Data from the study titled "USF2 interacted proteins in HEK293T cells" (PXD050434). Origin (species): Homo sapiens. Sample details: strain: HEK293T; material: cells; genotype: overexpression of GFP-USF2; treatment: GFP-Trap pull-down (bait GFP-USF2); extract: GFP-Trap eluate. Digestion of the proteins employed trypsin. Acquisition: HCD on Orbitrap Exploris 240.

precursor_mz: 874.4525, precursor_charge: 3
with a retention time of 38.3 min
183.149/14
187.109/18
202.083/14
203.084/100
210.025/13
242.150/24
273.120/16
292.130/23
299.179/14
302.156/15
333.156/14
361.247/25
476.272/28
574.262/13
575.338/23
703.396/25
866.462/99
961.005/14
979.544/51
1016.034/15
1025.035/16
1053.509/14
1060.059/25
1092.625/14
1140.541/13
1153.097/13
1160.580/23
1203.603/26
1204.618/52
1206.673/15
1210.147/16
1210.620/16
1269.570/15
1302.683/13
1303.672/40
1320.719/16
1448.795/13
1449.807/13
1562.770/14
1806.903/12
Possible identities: {"AMVSNAQLDNEKNNLIYQVDTLK": "high"}
Explained intensity: 74%; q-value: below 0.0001; Protein's organism: Homo sapiens; Precursor neutral mass: 2620.336 Da; Residues whose order the peaks leave open: A1-M2, S4-N5, Q7-L8, D9-E11, T21-K23
Ion assignments: 203.08: b2, 866.46: y7, 979.54: y8, 1303.67: y11-NH3, 476.27: y4, 1060.06: y18++, 703.40: y6, 361.25: y3, 242.15: int(QL), 575.34: y5, 292.13: int(YQ), 1160.58: y20++, 187.11: int(VS), 1210.15: y21++, 273.12: int(SNA), 1320.72: y11, 302.16: b3, 1206.67: y10, 1016.03: y17-NH3++, 1092.63: y9, 202.08: int(SN), 574.26: b6, 1449.81: y12 13C, 1302.68: y11-H2O, 1448.80: y12, 1806.90: y15